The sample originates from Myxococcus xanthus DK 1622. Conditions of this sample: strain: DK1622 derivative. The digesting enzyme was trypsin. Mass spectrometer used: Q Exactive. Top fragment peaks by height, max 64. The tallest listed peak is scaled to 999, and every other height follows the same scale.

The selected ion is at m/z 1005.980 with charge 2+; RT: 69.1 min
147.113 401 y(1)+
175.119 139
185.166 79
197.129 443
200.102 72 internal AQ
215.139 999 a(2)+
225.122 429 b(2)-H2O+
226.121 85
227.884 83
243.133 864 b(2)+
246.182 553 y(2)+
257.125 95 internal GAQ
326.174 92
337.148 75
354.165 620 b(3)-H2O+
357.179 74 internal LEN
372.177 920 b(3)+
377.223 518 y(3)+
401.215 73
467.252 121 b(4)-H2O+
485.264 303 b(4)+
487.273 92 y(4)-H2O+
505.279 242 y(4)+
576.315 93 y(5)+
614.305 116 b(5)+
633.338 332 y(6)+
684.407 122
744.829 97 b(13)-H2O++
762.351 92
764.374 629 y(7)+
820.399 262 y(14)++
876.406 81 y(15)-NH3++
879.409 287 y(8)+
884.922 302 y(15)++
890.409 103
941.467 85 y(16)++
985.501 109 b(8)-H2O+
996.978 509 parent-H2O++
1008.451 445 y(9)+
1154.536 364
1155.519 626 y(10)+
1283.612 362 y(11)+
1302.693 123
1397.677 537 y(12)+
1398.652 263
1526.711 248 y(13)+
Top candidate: EIELENKFEN(deam)MGAQMVK
Est. probability: 99%
Alternative assignments: none
Mods: deamidation on N10
Elemental formula: C86H139N21O30S2
Calculated mass: 2009.9438 Da
Protein: Chaperonin GroEL 2 (groEL2, Q1D2S1)